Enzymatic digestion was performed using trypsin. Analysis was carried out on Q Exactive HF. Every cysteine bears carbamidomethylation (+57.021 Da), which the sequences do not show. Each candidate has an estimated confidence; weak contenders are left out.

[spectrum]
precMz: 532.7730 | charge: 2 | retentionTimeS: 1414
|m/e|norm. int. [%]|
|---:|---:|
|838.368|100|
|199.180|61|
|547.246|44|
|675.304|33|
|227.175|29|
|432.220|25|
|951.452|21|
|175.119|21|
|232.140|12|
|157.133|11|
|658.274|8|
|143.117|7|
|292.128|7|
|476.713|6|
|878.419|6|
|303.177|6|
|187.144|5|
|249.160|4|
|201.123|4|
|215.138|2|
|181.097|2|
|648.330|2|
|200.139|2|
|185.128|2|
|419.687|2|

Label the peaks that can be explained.
838.368,y7
199.180,a2
547.246,y5
675.304,y6
227.175,b2
432.220,y4
951.452,y8
175.119,y1
232.140,y2
658.274,y6-17
292.128,int. YQ
419.687,y7^2

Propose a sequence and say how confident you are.
ILYQDAQ[Deamidated]GR 98%

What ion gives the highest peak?
The peak at m/z 838.368 belongs to y7, i.e. the last 7 residues (YQDAQGR), charge 1+.

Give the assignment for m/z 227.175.
m/z 227.175: b2, the first 2 residues (IL), charge 1+.

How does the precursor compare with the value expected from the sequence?
The deviation from the calculated m/z of 532.7722 is +1.5 ppm.

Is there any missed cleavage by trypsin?
None were missed.